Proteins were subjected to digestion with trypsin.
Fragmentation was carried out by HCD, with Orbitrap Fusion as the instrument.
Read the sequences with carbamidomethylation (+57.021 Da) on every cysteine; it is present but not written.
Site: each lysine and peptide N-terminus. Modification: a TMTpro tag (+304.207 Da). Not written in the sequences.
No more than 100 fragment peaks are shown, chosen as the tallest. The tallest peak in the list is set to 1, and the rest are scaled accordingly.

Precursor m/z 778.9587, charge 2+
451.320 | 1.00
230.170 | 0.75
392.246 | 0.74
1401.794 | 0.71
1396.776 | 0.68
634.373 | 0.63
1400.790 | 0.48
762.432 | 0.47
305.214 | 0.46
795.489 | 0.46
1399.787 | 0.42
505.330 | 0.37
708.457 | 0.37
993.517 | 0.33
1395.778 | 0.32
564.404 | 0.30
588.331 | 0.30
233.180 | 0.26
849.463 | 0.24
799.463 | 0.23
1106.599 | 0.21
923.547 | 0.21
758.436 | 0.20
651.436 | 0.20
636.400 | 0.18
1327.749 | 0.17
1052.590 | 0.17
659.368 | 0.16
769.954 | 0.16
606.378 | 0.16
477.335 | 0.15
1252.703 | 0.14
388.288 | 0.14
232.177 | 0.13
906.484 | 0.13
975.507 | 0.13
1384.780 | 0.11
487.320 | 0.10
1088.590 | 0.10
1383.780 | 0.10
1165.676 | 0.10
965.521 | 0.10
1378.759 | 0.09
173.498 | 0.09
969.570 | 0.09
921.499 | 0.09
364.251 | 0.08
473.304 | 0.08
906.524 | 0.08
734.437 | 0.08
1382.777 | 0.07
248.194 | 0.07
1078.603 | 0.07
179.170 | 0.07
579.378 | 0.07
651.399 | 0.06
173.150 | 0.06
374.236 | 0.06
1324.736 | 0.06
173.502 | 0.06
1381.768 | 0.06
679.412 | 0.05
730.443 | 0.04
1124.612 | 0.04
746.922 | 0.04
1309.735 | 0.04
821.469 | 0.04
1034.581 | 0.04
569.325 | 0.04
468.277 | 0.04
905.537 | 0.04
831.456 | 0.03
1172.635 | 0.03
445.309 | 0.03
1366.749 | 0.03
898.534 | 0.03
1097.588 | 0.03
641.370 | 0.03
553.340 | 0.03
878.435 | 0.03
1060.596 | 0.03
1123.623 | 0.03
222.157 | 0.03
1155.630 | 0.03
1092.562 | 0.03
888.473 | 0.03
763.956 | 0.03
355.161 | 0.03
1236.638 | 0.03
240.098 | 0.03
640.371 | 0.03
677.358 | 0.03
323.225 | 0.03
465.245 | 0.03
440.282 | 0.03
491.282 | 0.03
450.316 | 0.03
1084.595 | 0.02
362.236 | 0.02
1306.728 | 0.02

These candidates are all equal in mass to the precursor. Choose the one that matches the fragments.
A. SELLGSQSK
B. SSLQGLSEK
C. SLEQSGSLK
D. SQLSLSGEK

C, that is, SLEQSGSLK. Matched b and y fragment ions: 6 for A, 4 for B, 16 for C and 4 for D.

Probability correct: 0.99
Fragment ions: y1 at 451.320, b1 at 392.246, b3 at 634.373, b4 at 762.432, tag ion at 305.214, y5 at 795.489, b2 at 505.330, y4 at 708.457, b7 at 993.517, y2 at 564.404, b5 at 849.463, b8 at 1106.599, y6 at 923.547, y3 at 651.436, y7 at 1052.590, precursor-H2O^2 at 769.954, a3 at 606.378, a2 at 477.335, b6 at 906.484, b7-H2O at 975.507, b2-H2O at 487.320, b8-H2O at 1088.590, y8 at 1165.676, a7 at 965.521, a1 at 364.251, y6-NH3 at 906.524, a4 at 734.437, a8 at 1078.603, a5 at 821.469, y7-H2O at 1034.581, y6-H2O at 905.537, b5-H2O at 831.456, b6-H2O at 888.473